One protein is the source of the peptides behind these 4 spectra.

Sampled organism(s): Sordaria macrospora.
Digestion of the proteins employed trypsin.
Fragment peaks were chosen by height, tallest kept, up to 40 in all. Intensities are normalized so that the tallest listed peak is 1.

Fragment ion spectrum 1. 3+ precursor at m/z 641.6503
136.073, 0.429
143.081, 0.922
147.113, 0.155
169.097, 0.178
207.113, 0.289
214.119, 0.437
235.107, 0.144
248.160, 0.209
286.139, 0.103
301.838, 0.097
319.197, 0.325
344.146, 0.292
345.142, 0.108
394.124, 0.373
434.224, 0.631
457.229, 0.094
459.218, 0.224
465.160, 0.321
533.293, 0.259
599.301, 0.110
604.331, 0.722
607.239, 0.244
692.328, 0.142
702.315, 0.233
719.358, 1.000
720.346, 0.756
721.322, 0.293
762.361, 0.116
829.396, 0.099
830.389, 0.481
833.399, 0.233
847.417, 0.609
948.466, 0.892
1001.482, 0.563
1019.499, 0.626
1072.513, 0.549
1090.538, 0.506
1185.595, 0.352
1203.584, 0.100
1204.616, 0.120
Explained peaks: 147.11 (y1+), 248.16 (y2+), 319.20 (y3+), 434.22 (y4+), 533.29 (y5+), 604.33 (y6+), 719.36 (y7+), 847.42 (y8+), 948.47 (y9+), 1019.50 (y10+), 1090.54 (y11+), 143.08 (b2+), 214.12 (b3+), 607.24 (b6+), 833.40 (b8+), 830.39 (y8-NH3+), 1001.48 (y10-H2O+), 702.32 (b7-H2O+), 207.11 (AY-CO internal), 235.11 (AY internal), 286.14 (DAV internal), 344.15 (DDI internal), 345.14 (TQD internal), 394.12 (YDD internal), 457.23 (DDIL internal), 465.16 (AYDD internal), 136.07 (Y immonium)
Best hit: AAAYDDILAATQDAVDATK - 99%

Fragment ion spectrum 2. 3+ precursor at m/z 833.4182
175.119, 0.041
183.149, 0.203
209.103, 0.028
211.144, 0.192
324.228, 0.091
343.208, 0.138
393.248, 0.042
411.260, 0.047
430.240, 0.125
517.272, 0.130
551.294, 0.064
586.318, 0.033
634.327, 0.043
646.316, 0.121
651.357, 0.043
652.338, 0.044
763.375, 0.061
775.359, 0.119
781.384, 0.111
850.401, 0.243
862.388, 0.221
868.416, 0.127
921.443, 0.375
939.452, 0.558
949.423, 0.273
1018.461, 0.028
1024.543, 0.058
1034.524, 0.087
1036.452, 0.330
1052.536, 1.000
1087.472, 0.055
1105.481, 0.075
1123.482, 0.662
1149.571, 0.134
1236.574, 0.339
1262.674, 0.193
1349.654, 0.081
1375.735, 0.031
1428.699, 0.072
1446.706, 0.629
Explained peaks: 175.12 (y1+), 343.21 (y3+), 430.24 (y4+), 517.27 (y5+), 646.32 (y6+), 775.36 (y7+), 862.39 (y8+), 949.42 (y9+), 1036.45 (y10+), 1123.48 (y11+), 1236.57 (y12+), 1349.65 (y13+), 1446.71 (y14+), 209.10 (b2+), 551.29 (b5+), 652.34 (b6+), 781.38 (b7+), 868.42 (b8+), 939.45 (b9+), 1052.54 (b10+), 1262.67 (b12+), 1105.48 (y11-H2O+), 1428.70 (y14-H2O+), 634.33 (b6-H2O+), 763.38 (b7-H2O+), 850.40 (b8-H2O+), 921.44 (b9-H2O+), 1034.52 (b10-H2O+), 1024.54 (a10+), 183.15 (LP-CO internal), 211.14 (LP internal), 324.23 (LPI internal), 411.26 (PILS internal)
Best hit: HALTQTESALPILSSSSEESSPAR - 99%

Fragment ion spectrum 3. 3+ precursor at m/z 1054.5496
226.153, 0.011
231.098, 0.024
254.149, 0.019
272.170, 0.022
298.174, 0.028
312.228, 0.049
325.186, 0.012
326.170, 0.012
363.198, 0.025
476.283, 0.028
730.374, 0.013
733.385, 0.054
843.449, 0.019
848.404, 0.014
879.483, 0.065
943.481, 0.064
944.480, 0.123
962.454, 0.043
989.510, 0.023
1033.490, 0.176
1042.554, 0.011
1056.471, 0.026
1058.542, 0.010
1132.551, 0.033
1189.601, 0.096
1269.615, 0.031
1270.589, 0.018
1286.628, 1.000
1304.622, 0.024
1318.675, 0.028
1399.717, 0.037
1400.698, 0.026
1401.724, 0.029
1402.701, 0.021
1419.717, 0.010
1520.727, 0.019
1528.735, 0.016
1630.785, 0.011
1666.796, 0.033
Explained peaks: 363.20 (y3+), 476.28 (y4+), 733.39 (y6+), 848.40 (y7+), 962.45 (y8+), 1033.49 (y9+), 1132.55 (y10+), 1189.60 (y11+), 1286.63 (y12+), 1399.72 (y13+), 1528.74 (y14+), 312.23 (b3+), 1318.68 (b12+), 1419.72 (b13+), 1269.62 (y12-NH3+), 730.37 (b7-H2O+), 843.45 (b8-H2O+), 1058.54 (b10-H2O+), 1401.72 (b13-H2O+), 1402.70 (b13-NH3+), 231.10 (ET internal), 254.15 (PGV internal), 325.19 (PGVA internal)
Best hit: VVLYDGTLQSLETITELPGVANDQELSTR - 99%

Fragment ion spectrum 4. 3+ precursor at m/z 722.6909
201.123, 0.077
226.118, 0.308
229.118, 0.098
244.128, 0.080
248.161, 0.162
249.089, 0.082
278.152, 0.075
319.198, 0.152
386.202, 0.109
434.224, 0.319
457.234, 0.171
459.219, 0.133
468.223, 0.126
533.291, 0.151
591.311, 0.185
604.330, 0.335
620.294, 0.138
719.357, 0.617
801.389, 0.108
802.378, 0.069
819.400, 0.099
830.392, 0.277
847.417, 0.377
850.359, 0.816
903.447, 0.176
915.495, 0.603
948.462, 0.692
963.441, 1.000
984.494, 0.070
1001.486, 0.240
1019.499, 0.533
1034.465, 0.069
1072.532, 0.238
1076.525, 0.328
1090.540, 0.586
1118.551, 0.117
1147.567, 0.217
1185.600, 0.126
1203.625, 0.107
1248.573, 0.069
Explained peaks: 248.16 (y2+), 319.20 (y3+), 434.22 (y4+), 533.29 (y5+), 604.33 (y6+), 719.36 (y7+), 847.42 (y8+), 948.46 (y9+), 1019.50 (y10+), 1090.54 (y11+), 1203.63 (y12+), 244.13 (b2+), 386.20 (b4+), 457.23 (b5+), 620.29 (b6+), 850.36 (b8+), 963.44 (b9+), 1076.53 (b10+), 1147.57 (b11+), 830.39 (y8-NH3+), 1001.49 (y10-H2O+), 1072.53 (y11-H2O+), 1185.60 (y12-H2O+), 226.12 (b2-H2O+), 201.12 (DI-CO internal), 229.12 (DI internal)
Best hit: DKAAAYDDILAATQDAVDATK - 99%

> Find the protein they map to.
Signal recognition particle subunit SRP68 (SMACR_03780, A0A8S8ZIS4).

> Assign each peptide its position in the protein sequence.
DKAAAYDDILAATQDAVDATK (296-316), AAAYDDILAATQDAVDATK (298-316), VVLYDGTLQSLETITELPGVANDQELSTR (406-434), HALTQTESALPILSSSSEESSPAR (469-492).

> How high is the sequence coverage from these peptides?
The sequence coverage is 74 of 624 residues, equal to 12%.